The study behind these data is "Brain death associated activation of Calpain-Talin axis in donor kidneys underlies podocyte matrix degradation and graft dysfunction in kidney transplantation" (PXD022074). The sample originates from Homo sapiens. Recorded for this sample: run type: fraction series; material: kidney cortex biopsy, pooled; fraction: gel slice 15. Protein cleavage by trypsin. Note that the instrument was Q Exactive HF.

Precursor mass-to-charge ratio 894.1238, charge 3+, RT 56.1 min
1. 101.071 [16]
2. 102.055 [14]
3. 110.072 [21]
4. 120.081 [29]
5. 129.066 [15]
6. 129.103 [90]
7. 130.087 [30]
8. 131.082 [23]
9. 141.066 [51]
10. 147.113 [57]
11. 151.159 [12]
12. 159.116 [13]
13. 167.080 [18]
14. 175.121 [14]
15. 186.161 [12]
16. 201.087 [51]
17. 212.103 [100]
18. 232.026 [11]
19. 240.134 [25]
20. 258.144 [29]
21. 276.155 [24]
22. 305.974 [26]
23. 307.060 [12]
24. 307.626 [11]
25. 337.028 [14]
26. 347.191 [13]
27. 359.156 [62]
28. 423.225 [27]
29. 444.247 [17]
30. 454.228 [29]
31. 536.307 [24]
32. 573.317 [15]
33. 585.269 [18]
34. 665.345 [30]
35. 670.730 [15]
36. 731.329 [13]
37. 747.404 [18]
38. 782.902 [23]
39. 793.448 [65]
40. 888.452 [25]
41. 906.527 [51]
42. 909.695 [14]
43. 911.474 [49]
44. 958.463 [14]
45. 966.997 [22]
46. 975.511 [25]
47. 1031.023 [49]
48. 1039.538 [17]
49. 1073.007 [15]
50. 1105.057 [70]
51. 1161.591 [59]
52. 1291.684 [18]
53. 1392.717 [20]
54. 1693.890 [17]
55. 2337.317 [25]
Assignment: GTAELMQQKEATTEQQLKELFEK
Assignment confidence: 99%
PTMs: none
Molecular formula: C115H190N30O41S
Theoretical neutral mass: 2679.3425 Da
Source protein: Betaine--homocysteine S-methyltransferase 1 (BHMT, Q93088)
Protein positions: 378-400
Precursor neutral mass: 2679.350 Da
Matched peaks:
1. 101.071 [16] <immonium Q>
2. 102.055 [14] <immonium E>
3. 110.072 [21] <n/a>
4. 120.081 [29] <immonium F>
5. 129.066 [15] <n/a>
6. 129.103 [90] <y(1)-H2O>
7. 130.087 [30] <y(1)-NH3>
8. 131.082 [23] <a(2)>
9. 141.066 [51] <b(2)-H2O>
10. 147.113 [57] <y(1)>
11. 151.159 [12] <n/a>
12. 159.116 [13] <n/a>
13. 167.080 [18] <n/a>
14. 175.121 [14] <n/a>
15. 186.161 [12] <n/a>
16. 201.087 [51] <int AE>
17. 212.103 [100] <b(3)-H2O>
18. 232.026 [11] <n/a>
19. 240.134 [25] <n/a>
20. 258.144 [29] <y(2)-H2O>
21. 276.155 [24] <y(2)>
22. 305.974 [26] <n/a>
23. 307.060 [12] <n/a>
24. 307.626 [11] <n/a>
25. 337.028 [14] <n/a>
26. 347.191 [13] <n/a>
27. 359.156 [62] <b(4)>
28. 423.225 [27] <y(3)>
29. 444.247 [17] <n/a>
30. 454.228 [29] <b(5)-H2O>
31. 536.307 [24] <y(4)>
32. 573.317 [15] <y(9)-NH3^2+>
33. 585.269 [18] <b(6)-H2O>
34. 665.345 [30] <y(5)>
35. 670.730 [15] <n/a>
36. 731.329 [13] <b(7)>
37. 747.404 [18] <y(12)^2+>
38. 782.902 [23] <y(13)^2+>
39. 793.448 [65] <y(6)>
40. 888.452 [25] <prec-NH3^3+>
41. 906.527 [51] <y(7)>
42. 909.695 [14] <n/a>
43. 911.474 [49] <y(15)^2+>
44. 958.463 [14] <n/a>
45. 966.997 [22] <y(16)-NH3^2+>
46. 975.511 [25] <y(16)^2+>
47. 1031.023 [49] <y(17)-NH3^2+>
48. 1039.538 [17] <y(17)^2+>
49. 1073.007 [15] <n/a>
50. 1105.057 [70] <y(18)^2+>
51. 1161.591 [59] <y(19)^2+>
52. 1291.684 [18] <y(10)>
53. 1392.717 [20] <y(11)>
54. 1693.890 [17] <y(14)>
55. 2337.317 [25] <n/a>